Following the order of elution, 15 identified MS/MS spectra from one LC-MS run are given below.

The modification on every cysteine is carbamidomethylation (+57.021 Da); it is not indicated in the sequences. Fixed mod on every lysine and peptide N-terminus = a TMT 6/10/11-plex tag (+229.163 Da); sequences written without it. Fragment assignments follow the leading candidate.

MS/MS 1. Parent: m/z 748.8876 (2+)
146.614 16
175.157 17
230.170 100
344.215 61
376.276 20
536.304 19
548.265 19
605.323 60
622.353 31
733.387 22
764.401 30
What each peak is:
230.170,intact tag
344.215,b1
376.276,y1
536.304,y2
605.323,b3
733.387,b4
764.401,y4
Plausible peptides:
  NFNQPMCK: secure, 99%
Calculated mass: 1495.7681 Da | Mass error: -5.0 ppm | Explained intensity: 79%

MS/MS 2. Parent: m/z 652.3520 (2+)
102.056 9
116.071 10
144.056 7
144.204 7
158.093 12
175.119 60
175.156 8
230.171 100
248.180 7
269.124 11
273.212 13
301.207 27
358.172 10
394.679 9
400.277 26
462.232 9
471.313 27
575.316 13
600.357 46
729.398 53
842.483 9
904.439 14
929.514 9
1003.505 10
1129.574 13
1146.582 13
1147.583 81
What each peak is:
102.056,E immonium
158.093,y1-NH3
175.119,y1
230.171,intact tag
273.212,a1
301.207,b1
358.172,y3-NH3
400.277,b2
462.232,y4
471.313,b3
575.316,y5
600.357,b4
729.398,b5
842.483,b6
904.439,y8
929.514,b7
1003.505,y9
Plausible peptides:
  AVAEELSAER: secure, 99%
Calculated mass: 1302.6982 Da | Mass error: -6.7 ppm | Explained intensity: 73% | From protein: Betaine--homocysteine S-methyltransferase 1 (bhmt, Q32LQ4) | Residues: 304-313 | Protein's organism: Danio rerio

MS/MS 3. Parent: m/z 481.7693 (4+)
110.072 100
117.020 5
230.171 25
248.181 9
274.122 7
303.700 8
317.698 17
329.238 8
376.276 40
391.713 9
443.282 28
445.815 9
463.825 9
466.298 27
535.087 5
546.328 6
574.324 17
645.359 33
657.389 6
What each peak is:
110.072,H immonium
230.171,intact tag
274.122,internal LC
329.238,b1
376.276,y1
391.713,b5++
443.282,b2
546.328,a3
574.324,b3
645.359,b4
657.389,y4
Plausible peptides:
  VNMAHLCIVGSHK: secure, 99%
Calculated mass: 1923.0588 Da | Mass error: -5.6 ppm | Explained intensity: 76% | From protein: Alpha-1,4 glucan phosphorylase (pygl, Q5RKM9) | Residues: 439-451 | Protein's organism: Danio rerio

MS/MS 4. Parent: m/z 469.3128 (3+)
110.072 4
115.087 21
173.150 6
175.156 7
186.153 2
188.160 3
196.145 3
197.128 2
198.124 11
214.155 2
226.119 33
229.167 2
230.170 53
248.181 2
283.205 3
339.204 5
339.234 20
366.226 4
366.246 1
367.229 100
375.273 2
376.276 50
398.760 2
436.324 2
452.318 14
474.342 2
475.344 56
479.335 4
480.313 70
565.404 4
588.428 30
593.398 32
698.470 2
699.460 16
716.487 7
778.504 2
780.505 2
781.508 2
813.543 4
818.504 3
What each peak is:
110.072,H immonium
198.124,internal PQ-CO
226.119,internal PQ
230.170,intact tag
339.204,internal IPQ
339.234,a1
367.229,b1
376.276,y1
398.760,y5-NH3++
452.318,a2
475.344,y2
480.313,b2
565.404,a3
588.428,y3
593.398,b3
699.460,y4-NH3
716.487,y4
813.543,y5
818.504,b5
Plausible peptides:
  HIIPQIVK: secure, 99%
Calculated mass: 1404.9223 Da | Mass error: -4.0 ppm | Explained intensity: 87%

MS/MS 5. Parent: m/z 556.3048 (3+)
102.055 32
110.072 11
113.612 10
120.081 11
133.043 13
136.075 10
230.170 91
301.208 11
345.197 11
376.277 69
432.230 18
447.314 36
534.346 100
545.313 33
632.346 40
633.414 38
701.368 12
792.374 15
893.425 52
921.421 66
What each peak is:
102.055,E immonium
133.043,C(cam) immonium
230.170,intact tag
345.197,b1
376.277,y1
432.230,b2
447.314,y2
534.346,y3
545.313,b3
632.346,b4
633.414,y4
792.374,b5
893.425,a6
921.421,b6
Plausible peptides:
  DSLSCEIVSAK: secure, 99%
Calculated mass: 1665.9013 Da | Mass error: -5.2 ppm | Explained intensity: 90% | From protein: Adenylyl cyclase-associated protein (cap1, Q6YBS2) | Residues: 411-421 | Protein's organism: Danio rerio

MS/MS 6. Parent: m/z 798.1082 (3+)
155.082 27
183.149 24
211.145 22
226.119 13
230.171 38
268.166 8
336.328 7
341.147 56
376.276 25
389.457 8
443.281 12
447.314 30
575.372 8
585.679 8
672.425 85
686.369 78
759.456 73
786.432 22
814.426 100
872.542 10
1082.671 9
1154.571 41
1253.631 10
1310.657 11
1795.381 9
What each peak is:
155.082,internal PG
183.149,internal PL-CO
211.145,internal PL
226.119,internal QP
230.171,intact tag
268.166,internal GPL
341.147,internal DQP
376.276,y1
443.281,b2
447.314,y2
575.372,y3
672.425,y4
686.369,b5
759.456,y5
786.432,a6
814.426,b6
872.542,y6
1082.671,y8
1154.571,b10
1253.631,b11
1310.657,b12
Plausible peptides:
  VNAGDQPGADVGPLISPQAK: secure, 99%
Calculated mass: 2391.3164 Da | Mass error: -5.7 ppm | Explained intensity: 96% | From protein: Methylmalonate-semialdehyde/malonate-semialdehyde dehydrogenase [acylating], mitochondrial (aldh6a1, Q6DHT4) | Residues: 335-354 | Protein's organism: Danio rerio

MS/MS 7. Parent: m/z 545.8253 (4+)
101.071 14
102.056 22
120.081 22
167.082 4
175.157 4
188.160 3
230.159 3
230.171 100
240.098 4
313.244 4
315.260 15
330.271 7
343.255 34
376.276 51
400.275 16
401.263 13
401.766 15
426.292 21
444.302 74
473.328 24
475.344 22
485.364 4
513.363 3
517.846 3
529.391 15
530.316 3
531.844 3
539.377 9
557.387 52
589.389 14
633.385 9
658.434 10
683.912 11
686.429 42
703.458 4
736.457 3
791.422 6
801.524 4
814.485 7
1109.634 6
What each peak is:
101.071,Q immonium
102.056,E immonium
120.081,F immonium
230.171,intact tag
315.260,a1
343.255,b1
376.276,y1
426.292,b2-H2O
444.302,b2
475.344,y2
529.391,a3
530.316,internal GDK
539.377,b3-H2O
557.387,b3
589.389,y3
633.385,y7++
658.434,a4
683.912,y8++
686.429,b4
736.457,y4
814.485,b5
Plausible peptides:
  ITLEQTGDKFNVK: secure, 99%
Calculated mass: 2179.2821 Da | Mass error: -4.6 ppm | Explained intensity: 81% | From protein: Fatty acid-binding protein, intestinal (fabp2, Q8AX65) | Residues: 39-51 | Protein's organism: Danio rerio

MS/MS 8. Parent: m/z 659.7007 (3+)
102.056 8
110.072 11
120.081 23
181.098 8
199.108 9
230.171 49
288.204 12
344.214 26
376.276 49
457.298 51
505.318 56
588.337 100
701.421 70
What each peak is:
102.056,E immonium
181.098,internal PT-H2O
199.108,internal PT
230.171,intact tag
344.214,b1
376.276,y1
457.298,b2
505.318,y2
588.337,b3
701.421,b4
Plausible peptides:
  NLMLPTTEETIEK: secure, 99%
Calculated mass: 1976.0906 Da | Mass error: -5.2 ppm | Explained intensity: 90% | From protein: APOBEC1 complementation factor (a1cf, A0AB32TZ00) | Residues: 237-249 | Protein's organism: Danio rerio

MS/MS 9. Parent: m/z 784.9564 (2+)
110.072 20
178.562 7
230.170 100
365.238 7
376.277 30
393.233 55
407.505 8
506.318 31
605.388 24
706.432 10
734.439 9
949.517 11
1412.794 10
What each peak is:
230.170,intact tag
365.238,a1
376.277,y1
393.233,b1
506.318,b2
605.388,b3
706.432,b4
734.439,y4
949.517,b6
Plausible peptides:
  YIVTENMLK: secure, 99%
Calculated mass: 1567.9049 Da | Mass error: -4.3 ppm | Explained intensity: 86% | From protein: Flavin reductase (NADPH) (blvrb, A0A8M1N0W6) | Residues: 165-173 | Protein's organism: Danio rerio

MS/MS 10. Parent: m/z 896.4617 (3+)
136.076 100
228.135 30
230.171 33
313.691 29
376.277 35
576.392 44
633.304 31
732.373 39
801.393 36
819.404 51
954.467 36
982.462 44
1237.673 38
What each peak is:
136.076,Y immonium
228.135,internal VQ
230.171,intact tag
376.277,y1
576.392,y3
633.304,b5
732.373,b6
801.393,b7-H2O
819.404,b7
954.467,a8
982.462,b8
Plausible peptides:
  DGSSGVSYIVQEPGDYEVSIK: probable, 90%
Calculated mass: 2686.3743 Da | Mass error: -4.1 ppm | Explained intensity: 88% | From protein: Filamin-A isoform X1 (flna, A0A8M3AYA1) | Residues: 2196-2216 | Protein's organism: Danio rerio

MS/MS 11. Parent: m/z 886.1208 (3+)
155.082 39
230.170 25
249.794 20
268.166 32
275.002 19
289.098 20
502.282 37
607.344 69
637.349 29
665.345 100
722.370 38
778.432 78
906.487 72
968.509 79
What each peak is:
155.082,internal PG
230.170,intact tag
268.166,internal PGL
289.098,internal QC
502.282,b3
607.344,y3
637.349,a4
665.345,b4
722.370,y4
778.432,b5
906.487,b6
968.509,y6
Plausible peptides:
  GNTYLQQCQPGLVFVDACK: probable, 90%
Calculated mass: 2655.3555 Da | Mass error: -5.6 ppm | Explained intensity: 94% | From protein: chitinase (chia.1, Q7ZVF1) | Residues: 432-450 | Protein's organism: Danio rerio

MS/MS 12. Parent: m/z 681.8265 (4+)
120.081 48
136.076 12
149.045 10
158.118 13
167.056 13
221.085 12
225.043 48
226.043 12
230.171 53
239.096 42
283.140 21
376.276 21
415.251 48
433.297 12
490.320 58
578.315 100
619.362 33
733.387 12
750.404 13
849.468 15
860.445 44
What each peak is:
120.081,F immonium
136.076,Y immonium
230.171,intact tag
283.140,internal PGQ
376.276,y1
415.251,b2
433.297,y2
490.320,y3
578.315,b3
619.362,y4
750.404,y5
860.445,b6
Plausible peptides:
  NAYPGQISSNMFCAGFMEGGK: probable, 90%
Calculated mass: 2723.2912 Da | Mass error: -5.2 ppm | Explained intensity: 72% | From protein: trypsin (prss1, Q561Z7) | Residues: 174-194 | Protein's organism: Danio rerio

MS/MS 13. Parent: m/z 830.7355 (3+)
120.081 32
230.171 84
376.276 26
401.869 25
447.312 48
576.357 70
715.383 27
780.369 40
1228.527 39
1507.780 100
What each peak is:
120.081,F immonium
230.171,intact tag
376.276,y1
447.312,y2
576.357,y3
780.369,b4
1228.527,b8
Plausible peptides:
  FCGWFDADLSETGAQEAK: probable, 90%
Calculated mass: 2489.1939 Da | Mass error: -3.7 ppm | Explained intensity: 69% | From protein: Phosphoglycerate mutase (pgam1a, Q7SZR4) | Residues: 22-39 | Protein's organism: Danio rerio

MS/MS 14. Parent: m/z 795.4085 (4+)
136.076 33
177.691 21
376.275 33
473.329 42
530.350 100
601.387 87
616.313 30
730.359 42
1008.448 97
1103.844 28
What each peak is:
136.076,Y immonium
376.275,y1
473.329,y2
530.350,y3
601.387,y4
616.313,b4
730.359,b6
1008.448,b8
Plausible peptides:
  EAADGGYDVCVTNVTDEIGVLGIAGPK: probable, 90%
Calculated mass: 3177.6269 Da | Mass error: -6.9 ppm | Explained intensity: 90% | From protein: Dimethylglycine dehydrogenase, mitochondrial (dmgdh, A0AC58IBU5) | Residues: 608-634 | Protein's organism: Danio rerio

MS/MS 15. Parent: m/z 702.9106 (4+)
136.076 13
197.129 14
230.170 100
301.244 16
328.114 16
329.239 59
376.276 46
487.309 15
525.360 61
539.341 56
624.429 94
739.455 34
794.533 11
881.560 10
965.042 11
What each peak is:
136.076,Y immonium
197.129,internal PV
230.170,intact tag
301.244,a1
328.114,internal PDD
329.239,b1
376.276,y1
487.309,internal KE
525.360,b3
539.341,y2
624.429,b4
739.455,y4
794.533,b6
881.560,b7
Plausible peptides:
  VPVVLGSPDDVKEYISIYK: probable, 90%
Calculated mass: 2807.6293 Da | Mass error: -5.7 ppm | Explained intensity: 98% | From protein: Fructose-1,6-bisphosphatase 1 (fbp1b, Q7T337) | Residues: 315-333 | Protein's organism: Danio rerio

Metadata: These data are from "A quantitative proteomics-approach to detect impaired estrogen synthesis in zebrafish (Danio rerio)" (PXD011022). Organism: Danio rerio. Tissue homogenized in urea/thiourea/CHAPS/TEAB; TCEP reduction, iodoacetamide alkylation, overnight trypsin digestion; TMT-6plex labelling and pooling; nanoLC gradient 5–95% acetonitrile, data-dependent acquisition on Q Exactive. Experimental condition: material: liver; time: 21 days exposure. Digestion protease: trypsin. Spectra were acquired on Q Exactive.